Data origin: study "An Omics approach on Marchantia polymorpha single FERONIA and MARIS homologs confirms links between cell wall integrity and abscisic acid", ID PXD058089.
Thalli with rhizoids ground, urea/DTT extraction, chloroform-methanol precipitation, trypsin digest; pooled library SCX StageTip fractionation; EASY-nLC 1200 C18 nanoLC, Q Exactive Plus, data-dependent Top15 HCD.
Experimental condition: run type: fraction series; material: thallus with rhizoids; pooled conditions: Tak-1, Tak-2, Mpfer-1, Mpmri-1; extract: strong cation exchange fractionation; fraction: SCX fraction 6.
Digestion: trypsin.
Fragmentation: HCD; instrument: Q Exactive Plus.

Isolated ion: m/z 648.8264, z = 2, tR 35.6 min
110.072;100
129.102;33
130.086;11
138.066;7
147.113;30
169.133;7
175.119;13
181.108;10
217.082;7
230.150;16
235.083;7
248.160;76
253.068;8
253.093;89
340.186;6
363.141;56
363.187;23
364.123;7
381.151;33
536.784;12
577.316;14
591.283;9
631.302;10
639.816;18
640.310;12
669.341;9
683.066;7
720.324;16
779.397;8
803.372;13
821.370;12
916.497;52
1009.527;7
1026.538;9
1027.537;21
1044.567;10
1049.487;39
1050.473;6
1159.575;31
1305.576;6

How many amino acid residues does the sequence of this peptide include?
A total of 11 residues.

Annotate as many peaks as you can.
110.072 is immonium H, 129.102 is y1-H2O, 130.086 is y1-NH3, 147.113 is y1, 217.082 is int(DT), 230.150 is y2-H2O, 235.083 is b2-H2O, 248.160 is y2, 253.093 is b2, 340.186 is int(PLE), 363.141 is b3-H2O, 363.187 is y3, 364.123 is b3-NH3, 381.151 is b3, 577.316 is y5, 591.283 is b5, 639.816 is parent-H2O²⁺, 640.310 is parent-NH3²⁺, 669.341 is int(PLETID), 720.324 is b6, 803.372 is b7-H2O, 821.370 is b7, 916.497 is y8, 1026.538 is y9-H2O, 1027.537 is y9-NH3, 1049.487 is b9, 1159.575 is y10

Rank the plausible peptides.
HDQPLETIDTK
Probability correct: 0.99